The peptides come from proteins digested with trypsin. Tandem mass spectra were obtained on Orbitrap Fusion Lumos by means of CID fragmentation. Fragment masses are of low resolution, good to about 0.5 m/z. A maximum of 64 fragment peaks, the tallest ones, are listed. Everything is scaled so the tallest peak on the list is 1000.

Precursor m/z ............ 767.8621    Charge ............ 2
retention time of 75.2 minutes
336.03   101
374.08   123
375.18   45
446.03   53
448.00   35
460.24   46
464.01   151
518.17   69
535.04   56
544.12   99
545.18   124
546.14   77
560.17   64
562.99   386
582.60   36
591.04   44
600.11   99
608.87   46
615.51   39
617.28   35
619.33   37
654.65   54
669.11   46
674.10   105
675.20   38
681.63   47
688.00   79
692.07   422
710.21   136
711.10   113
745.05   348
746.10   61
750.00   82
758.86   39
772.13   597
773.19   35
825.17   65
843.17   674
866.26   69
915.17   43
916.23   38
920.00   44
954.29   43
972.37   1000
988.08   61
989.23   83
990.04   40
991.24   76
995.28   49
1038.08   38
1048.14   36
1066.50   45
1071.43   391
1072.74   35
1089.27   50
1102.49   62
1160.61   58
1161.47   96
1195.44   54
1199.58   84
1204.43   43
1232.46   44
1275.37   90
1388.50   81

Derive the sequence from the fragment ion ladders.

The neutral mass of the precursor (m/z 767.8621, 2+) is 1533.710 Da.

From the C-terminus, the y series, with water plus one proton (19.018) as its origin:
y 560.17: +541.15 = an open gap
y 772.13: +211.96 = a gap that fits D + P, or L/I + V (order open)
y 843.17: +71.04 = A
y 972.37: +129.20 = E
y 1071.43: +99.06 = V
y 1199.58: +128.15 = K/Q
Beyond the last y ion, up to the whole peptide (MH+): 335.14 = an open gap

b ions, from the N-terminus, starting at a proton (1.007):
b 336.03: +335.02 = an open gap
b 464.01: +127.98 = K/Q
b 562.99: +98.98 = V
b 692.07: +129.08 = E
b 1089.27: +397.20 = an open gap
b 1275.37: +186.10 = W
b 1388.50: +113.13 = L/I
Final b -> MH+ less water: 128.21 = K/Q

Across the two ladders, b 1089.27 to the complement of y 560.17: 113.72 = N

These steps get as far as {335.02}(K/Q)VEA{211.96}NWL(K/Q), leaving the gaps open. Each L may be isoleucine.

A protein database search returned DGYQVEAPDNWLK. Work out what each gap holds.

- DGY: calculated 335.112, observed 335.02
- PD: calculated 212.080, observed 211.96
The whole peptide comes to 1533.710 Da, against 1533.710 measured.

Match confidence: almost certain
Assignments: y8 at 972.37, y7 at 843.17, y6 at 772.13, b6 at 692.07, y9 at 1071.43, b5 at 562.99, b7-H2O at 745.05, b4 at 464.01, y12(2+) at 710.21, b5-H2O at 545.18, b6-H2O at 674.10, b3 at 336.03, y10(2+) at 600.11, b11 at 1275.37, y10 at 1199.58, b12 at 1388.50, y7-H2O at 825.17, y4 at 560.17, a5 at 535.04, b10 at 1089.27, y8-H2O at 954.29, prec-H2O(2+) at 758.86, y6 isotope at 773.19